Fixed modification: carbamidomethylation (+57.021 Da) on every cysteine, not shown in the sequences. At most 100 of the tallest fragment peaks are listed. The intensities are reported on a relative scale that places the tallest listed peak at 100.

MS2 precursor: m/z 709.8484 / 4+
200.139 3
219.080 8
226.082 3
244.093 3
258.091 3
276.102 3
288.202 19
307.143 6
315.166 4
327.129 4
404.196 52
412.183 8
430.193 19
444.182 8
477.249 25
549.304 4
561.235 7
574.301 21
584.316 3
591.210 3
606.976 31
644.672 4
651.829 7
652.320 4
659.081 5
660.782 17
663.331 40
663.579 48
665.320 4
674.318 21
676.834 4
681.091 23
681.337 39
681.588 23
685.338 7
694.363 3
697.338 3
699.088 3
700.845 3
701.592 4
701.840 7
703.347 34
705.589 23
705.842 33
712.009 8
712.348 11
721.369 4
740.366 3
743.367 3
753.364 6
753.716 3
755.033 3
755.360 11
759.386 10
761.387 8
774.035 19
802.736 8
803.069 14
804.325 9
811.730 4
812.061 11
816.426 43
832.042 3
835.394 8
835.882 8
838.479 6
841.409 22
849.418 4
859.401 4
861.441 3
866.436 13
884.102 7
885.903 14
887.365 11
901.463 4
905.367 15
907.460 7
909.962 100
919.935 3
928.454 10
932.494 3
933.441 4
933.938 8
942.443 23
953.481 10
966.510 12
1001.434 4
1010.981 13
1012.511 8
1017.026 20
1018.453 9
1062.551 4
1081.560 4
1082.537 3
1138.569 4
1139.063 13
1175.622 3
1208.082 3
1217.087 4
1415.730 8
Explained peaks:
| m/z | ion |
|---|---|
| 307.143 | y2 +CK |
| 404.196 | y3 +P |
| 574.301 | y5 +GL |
| 703.347 | y6 +E |
| 816.426 | y7 +L |
| 953.481 | y8 +H |
| 477.249 | y8(2+) |
| 584.316 | y10(2+) +TI |
| 861.441 | y15(2+) |
| 909.962 | y16(2+) +P |
| 606.976 | y16(3+) |
| 966.510 | y17(2+) +L |
| 644.672 | y17(3+) |
| 1017.026 | y18(2+) +T |
| 1081.560 | y19(2+) +E |
| 721.369 | y19(3+) |
| 1138.569 | y20(2+) +N |
| 759.386 | y20(3+) |
| 803.069 | y21(3+) +M |
| 841.409 | y22(3+) +D |
| 884.102 | y23(3+) +K |
| 663.331 | y23(4+) |
| 681.091 | y24(4+) +A |
| 315.166 | b3 +DAK |
| 430.193 | b4 +D |
| 561.235 | b5 +M |
| 804.325 | b7 +NE |
| 905.367 | b8 +T |
| 1018.453 | b9 +L |
| 885.903 | b16(2+) |
| 942.443 | b17(2+) +I |
| 1010.981 | b18(2+) +H |
| 674.318 | b18(3+) |
| 712.009 | b19(3+) +L |
| 755.033 | b20(3+) +E |
| 774.035 | b21(3+) +G |
| 1217.087 | b22(2+) +L |
| 811.730 | b22(3+) |
| 685.338 | y6-H2O |
| 681.337 | y12-H2O(2+) |
| 901.463 | y16-NH3(2+) |
| 412.183 | b4-H2O |
| 887.365 | b8-H2O |
| 444.182 | b8-H2O(2+) |
| 1001.434 | b9-NH3 |
| 933.441 | b17-H2O(2+) |
| 933.938 | b17-NH3(2+) |
| 1208.082 | b22-H2O(2+) |
| 705.589 | precursor-NH3(4+) |
| 200.139 | internal AK |
| 226.082 | internal NE-H2O |
| 244.093 | internal NE |
| 258.091 | internal PC |
| 663.579 | y23(4+) isotope |
| 705.842 | precursor-NH3(4+) isotope |
| 712.348 | b19(3+) isotope |
Leading candidate: DAKDMNETLPGERPDTIHLEGLPCK
Posterior probability: 0.99
Chemical formula: C119H194N34O42S2; Theoretical neutral mass: 2835.3531 Da; Error: +4.0 ppm; Protein match: A-kinase anchor protein 17A (AKAP17A, Q02040); Species: Homo sapiens; Precursor neutral mass: 2835.364 Da

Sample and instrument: The sample was sourced from Homo sapiens. Conditions of this sample: strain: HEK293T; material: cells. Proteins were digested with trypsin. Ions fragmented via HCD.